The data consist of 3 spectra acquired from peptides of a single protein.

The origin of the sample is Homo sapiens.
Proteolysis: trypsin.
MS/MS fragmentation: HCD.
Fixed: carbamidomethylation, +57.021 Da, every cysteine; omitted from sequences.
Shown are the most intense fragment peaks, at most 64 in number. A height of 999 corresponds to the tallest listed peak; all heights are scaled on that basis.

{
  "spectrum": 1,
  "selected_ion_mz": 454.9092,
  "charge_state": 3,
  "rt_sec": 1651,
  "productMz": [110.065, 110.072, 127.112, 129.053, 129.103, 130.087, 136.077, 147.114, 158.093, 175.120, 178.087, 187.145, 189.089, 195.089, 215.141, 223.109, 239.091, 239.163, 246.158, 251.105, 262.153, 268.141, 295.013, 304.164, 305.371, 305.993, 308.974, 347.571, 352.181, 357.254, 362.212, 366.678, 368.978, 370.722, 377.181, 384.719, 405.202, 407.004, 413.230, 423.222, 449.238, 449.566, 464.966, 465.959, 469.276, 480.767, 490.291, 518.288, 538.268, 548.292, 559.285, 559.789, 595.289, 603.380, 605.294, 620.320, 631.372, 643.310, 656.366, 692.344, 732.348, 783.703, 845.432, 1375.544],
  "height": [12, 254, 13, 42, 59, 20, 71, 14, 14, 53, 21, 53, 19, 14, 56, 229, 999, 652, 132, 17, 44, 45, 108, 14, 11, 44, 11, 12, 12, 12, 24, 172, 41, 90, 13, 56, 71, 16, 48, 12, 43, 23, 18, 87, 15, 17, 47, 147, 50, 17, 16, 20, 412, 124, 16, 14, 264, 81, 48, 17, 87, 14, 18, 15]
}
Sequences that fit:
- (pyro)-QRHLLHGYEAR, probability 0.99
Assignments: 175.12 is y1, 246.16 is y2, 538.27 is y4, 595.29 is y5, 732.35 is y6, 366.68 is y6^2, 845.43 is y7, 423.22 is y7^2, 548.29 is y9^2, 268.14 is b2, 405.20 is b3, 518.29 is b4, 631.37 is b5, 384.72 is b6^2, 413.23 is b7^2, 559.29 is b9^2, 158.09 is y1-NH3, 490.29 is a4, 603.38 is a5, 449.24 is precursor-NH3^3, 110.07 is imm. H, 136.08 is imm. Y, 559.79 is b9^2 iso1

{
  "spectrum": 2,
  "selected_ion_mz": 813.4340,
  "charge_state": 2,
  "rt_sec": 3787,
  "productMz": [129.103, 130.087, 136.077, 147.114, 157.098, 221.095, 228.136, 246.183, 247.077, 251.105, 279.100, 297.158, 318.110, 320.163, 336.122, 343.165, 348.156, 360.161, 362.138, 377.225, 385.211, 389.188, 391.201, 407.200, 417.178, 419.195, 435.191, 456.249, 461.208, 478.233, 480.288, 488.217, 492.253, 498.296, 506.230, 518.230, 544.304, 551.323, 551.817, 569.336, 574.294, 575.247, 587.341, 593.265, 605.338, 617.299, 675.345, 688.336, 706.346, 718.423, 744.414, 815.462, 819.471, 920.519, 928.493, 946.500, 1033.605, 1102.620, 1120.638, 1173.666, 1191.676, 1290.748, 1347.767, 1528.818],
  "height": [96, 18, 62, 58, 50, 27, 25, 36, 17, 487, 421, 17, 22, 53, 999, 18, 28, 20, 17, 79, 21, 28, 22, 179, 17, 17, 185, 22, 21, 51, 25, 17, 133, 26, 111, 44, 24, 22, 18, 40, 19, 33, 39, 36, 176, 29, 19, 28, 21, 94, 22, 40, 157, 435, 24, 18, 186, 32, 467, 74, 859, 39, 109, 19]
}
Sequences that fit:
- DYGVASLTTILDMVK, probability 0.99
Assignments: 147.11 is y1, 246.18 is y2, 377.23 is y3, 492.25 is y4, 605.34 is y5, 718.42 is y6, 819.47 is y7, 920.52 is y8, 1033.61 is y9, 1120.64 is y10, 1191.68 is y11, 1290.75 is y12, 1347.77 is y13, 279.10 is b2, 336.12 is b3, 435.19 is b4, 506.23 is b5, 593.27 is b6, 706.35 is b7, 129.10 is y1-H2O, 130.09 is y1-NH3, 1102.62 is y10-H2O, 551.82 is y10-H2O^2, 1173.67 is y11-H2O, 587.34 is y11-H2O^2, 318.11 is b3-H2O, 417.18 is b4-H2O, 488.22 is b5-H2O, 575.25 is b6-H2O, 688.34 is b7-H2O, 251.11 is a2, 478.23 is a5, 157.10 is internal-GV, 221.10 is internal-YG, 228.14 is internal-GVA, 247.08 is internal-DM, 320.16 is internal-YGV, 360.16 is internal-LDM, 391.20 is internal-YGVA, 136.08 is imm. Y

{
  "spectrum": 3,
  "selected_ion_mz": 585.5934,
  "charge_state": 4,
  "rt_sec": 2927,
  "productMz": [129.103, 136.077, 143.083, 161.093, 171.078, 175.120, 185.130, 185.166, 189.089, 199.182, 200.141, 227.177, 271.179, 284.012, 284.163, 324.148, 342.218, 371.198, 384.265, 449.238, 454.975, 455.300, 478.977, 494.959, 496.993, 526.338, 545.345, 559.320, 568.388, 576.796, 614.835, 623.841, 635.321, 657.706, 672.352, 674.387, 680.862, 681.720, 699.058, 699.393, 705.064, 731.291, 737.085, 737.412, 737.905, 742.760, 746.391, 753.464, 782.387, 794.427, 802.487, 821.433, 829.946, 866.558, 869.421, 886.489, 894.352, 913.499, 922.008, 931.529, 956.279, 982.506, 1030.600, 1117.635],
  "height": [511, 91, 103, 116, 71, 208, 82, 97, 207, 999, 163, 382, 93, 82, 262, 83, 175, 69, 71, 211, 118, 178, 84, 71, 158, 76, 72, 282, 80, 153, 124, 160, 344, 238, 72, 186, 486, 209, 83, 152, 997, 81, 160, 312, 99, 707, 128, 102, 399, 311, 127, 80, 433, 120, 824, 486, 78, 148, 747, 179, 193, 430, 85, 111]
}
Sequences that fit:
- ILAAKALANLNESVEKEELKR, probability 0.99
Assignments: 175.12 is y1, 545.35 is y4, 674.39 is y5, 802.49 is y6, 931.53 is y7, 1030.60 is y8, 1117.64 is y9, 559.32 is y9^2, 623.84 is y10^2, 680.86 is y11^2, 737.41 is y12^2, 794.43 is y13^2, 829.95 is y14^2, 886.49 is y15^2, 922.01 is y16^2, 657.71 is y17^3, 705.06 is y19^3, 742.76 is y20^3, 227.18 is b2, 568.39 is b6, 866.56 is b9, 200.14 is y3-NH3^2, 614.84 is y10-H2O^2, 672.35 is y11-NH3^2, 821.43 is y14-NH3^2, 913.50 is y16-NH3^2, 199.18 is a2, 143.08 is internal-AA, 185.13 is internal-LA, 271.18 is internal-AAK, 342.22 is internal-AAKA, 384.27 is internal-LAAK
Likely also present: STLSFWSQSK, 2+, precursor 585.80. Ions: 189.09 is b2, 449.24 is y4, 635.32 is y5, 782.39 is y6, 869.42 is y7, 982.51 is y8

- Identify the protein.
  Protein tyrosine phosphatase domain-containing protein 1 (PTPDC1, A2A3K4).

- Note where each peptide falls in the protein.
  DYGVASLTTILDMVK (161-175), QRHLLHGYEAR (270-280), ILAAKALANLNESVEKEELKR (591-611).

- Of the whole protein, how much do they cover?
  Coverage = 47/754 residues = 6%.